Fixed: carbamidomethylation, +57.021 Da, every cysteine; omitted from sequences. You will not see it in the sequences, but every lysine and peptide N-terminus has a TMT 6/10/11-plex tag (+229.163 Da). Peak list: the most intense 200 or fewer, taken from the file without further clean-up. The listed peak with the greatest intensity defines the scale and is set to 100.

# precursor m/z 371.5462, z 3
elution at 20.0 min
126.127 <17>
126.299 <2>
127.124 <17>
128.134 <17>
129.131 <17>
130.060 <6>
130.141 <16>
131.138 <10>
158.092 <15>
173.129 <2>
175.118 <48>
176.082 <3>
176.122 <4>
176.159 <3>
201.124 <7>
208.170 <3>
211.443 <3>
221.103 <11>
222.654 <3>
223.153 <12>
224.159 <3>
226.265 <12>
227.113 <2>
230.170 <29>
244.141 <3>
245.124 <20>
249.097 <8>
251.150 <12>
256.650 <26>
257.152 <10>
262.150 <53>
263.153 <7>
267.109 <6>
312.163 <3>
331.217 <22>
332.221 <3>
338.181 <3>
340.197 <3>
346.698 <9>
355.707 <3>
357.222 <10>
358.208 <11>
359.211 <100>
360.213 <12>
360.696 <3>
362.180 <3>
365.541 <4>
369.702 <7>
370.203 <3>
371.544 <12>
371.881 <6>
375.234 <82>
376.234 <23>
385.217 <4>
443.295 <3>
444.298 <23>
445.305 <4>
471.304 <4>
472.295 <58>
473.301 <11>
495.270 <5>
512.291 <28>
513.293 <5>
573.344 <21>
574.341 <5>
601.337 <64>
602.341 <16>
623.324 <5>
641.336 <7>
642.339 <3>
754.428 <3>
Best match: EIEHLSR 99%
PTMs: only the fixed ones
Monoisotopic mass: 1111.6189 Da
Bonds covered: 6 of 6
From protein: Structural maintenance of chromosomes protein 2 (SMC2, O95347)
Position in protein: 226-232
Taxon: Homo sapiens
Ion assignments:
175.118 y1
262.150 y2
375.234 y3
512.291 y4
256.650 y4²⁺
641.336 y5
359.211 b1
472.295 b2
601.337 b3
369.702 b4²⁺
158.092 y1-NH3
244.141 y2-H2O
245.124 y2-NH3
357.222 y3-H2O
358.208 y3-NH3
495.270 y4-NH3
623.324 y5-H2O
312.163 y5-H2O²⁺
360.696 b4-H2O²⁺
331.217 a1
444.298 a2
573.344 a3
365.541 parent-H2O³⁺
371.544 parent³⁺
173.129 internal LS-CO
201.124 internal LS
223.153 internal HL-CO
249.097 internal EH-H2O
251.150 internal HL
267.109 internal EH
338.181 internal HLS
230.170 tag ion
126.127 reporter ion
127.124 reporter ion
128.134 reporter ion
129.131 reporter ion
130.141 reporter ion
131.138 reporter ion
176.122 y1 13C
224.159 internal HL-CO 13C
257.152 y4²⁺ 13C
263.153 y2 13C
332.221 a1 13C
360.213 b1 13C
370.203 b4²⁺ 13C
371.881 parent³⁺ 13C
376.234 y3 13C
445.305 a2 13C
473.301 b2 13C
513.293 y4 13C
602.341 b3 13C
642.339 y5 13C

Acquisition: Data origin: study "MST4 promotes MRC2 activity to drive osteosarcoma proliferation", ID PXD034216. Species sampled: Homo sapiens. The digesting enzyme was trypsin. MS instrument: Orbitrap Fusion | fragmentation: HCD.